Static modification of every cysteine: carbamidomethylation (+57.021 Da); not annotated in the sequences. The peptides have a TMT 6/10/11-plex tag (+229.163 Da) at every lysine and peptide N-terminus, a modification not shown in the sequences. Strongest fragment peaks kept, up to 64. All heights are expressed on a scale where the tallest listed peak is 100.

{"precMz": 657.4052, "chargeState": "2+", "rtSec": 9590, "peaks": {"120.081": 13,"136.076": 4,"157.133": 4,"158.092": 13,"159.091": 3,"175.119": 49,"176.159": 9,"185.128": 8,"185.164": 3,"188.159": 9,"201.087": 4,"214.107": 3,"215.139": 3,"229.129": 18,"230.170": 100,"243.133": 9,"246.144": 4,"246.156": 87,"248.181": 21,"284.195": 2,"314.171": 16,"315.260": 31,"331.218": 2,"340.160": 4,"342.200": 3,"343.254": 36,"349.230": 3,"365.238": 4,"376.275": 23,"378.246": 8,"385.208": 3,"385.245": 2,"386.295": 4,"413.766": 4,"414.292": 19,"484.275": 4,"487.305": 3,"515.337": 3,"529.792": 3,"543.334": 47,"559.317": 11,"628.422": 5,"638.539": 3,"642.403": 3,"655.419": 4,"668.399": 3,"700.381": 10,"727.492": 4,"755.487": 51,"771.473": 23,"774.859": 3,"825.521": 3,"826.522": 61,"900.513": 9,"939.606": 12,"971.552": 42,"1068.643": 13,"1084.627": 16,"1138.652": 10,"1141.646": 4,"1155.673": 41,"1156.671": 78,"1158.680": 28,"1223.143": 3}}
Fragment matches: 175.119: y1 | 246.156: y2 | 559.317: y5 | 771.473: y7 | 900.513: y8 | 971.552: y9 | 343.254: b1 | 414.292: b2 | 543.334: b3 | 755.487: b5 | 826.522: b6 | 939.606: b7 | 1068.643: b8 | 158.092: y1-NH3 | 229.129: y2-NH3 | 315.260: a1 | 386.295: a2 | 515.337: a3 | 727.492: a5 | 157.133: int AL-CO | 185.128: int AL | 201.087: int AE | 215.139: int EL-CO | 243.133: int EL | 284.195: int LVA | 314.171: int AEL | 342.200: int ELV | 385.208: int ALEA | 230.170: whole tag
Plausible peptides:
#1 LAELVALEAR 99%
PTMs: only the fixed ones
Elemental formula: C56[13C]4H105N14[15N]O17
Error: +3.1 ppm
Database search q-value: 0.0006
Protein match: Acetylgalactosaminyl-O-glycosyl-glycoprotein beta-1,3-N-acetylglucosaminyltransferase (B3GNT6, Q6ZMB0)

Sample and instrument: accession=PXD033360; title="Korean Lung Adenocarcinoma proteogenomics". Sample from Homo sapiens. Sample details: material: lung tissue; clinical group: never-smoker lung adenocarcinoma without EGFR or ALK alteration; extract: tryptic peptides, high-pH reversed-phase fraction, global proteome; fraction: 5. Digestion: trypsin. Acquisition details: instrument Q Exactive, fragmentation HCD.